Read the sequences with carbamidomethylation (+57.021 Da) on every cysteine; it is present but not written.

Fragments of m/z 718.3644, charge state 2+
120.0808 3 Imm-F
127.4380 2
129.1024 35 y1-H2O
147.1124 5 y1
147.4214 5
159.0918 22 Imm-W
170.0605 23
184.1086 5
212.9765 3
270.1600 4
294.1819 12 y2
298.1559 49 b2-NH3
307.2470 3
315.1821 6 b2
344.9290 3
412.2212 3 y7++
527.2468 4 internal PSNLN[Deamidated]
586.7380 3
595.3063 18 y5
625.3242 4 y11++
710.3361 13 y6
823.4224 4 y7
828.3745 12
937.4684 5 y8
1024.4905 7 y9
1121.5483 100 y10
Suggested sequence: WKPSNLN[Deamidated]SVDFK, probability 90%
PTMs: deamidation on N7
Elemental formula: C66H98N16O20
Monoisotopic mass: 1434.7143 Da
Mass error: -0.1 ppm
Matched intensity: 82%
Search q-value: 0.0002
Source protein: mRNA-capping enzyme (LOC113501037, A0A7E5WAY4)
Residues: 465-476
Organism: Trichoplusia ni
Observed mass: 1434.714 Da
Order not shown by the fragments: S8-D10

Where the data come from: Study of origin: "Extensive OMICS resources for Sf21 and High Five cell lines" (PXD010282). Organisms in this study: Spodoptera frugiperda and Trichoplusia ni. Digest: trypsin. Fragments with a clear isotope pattern were recalculated as singly charged ions.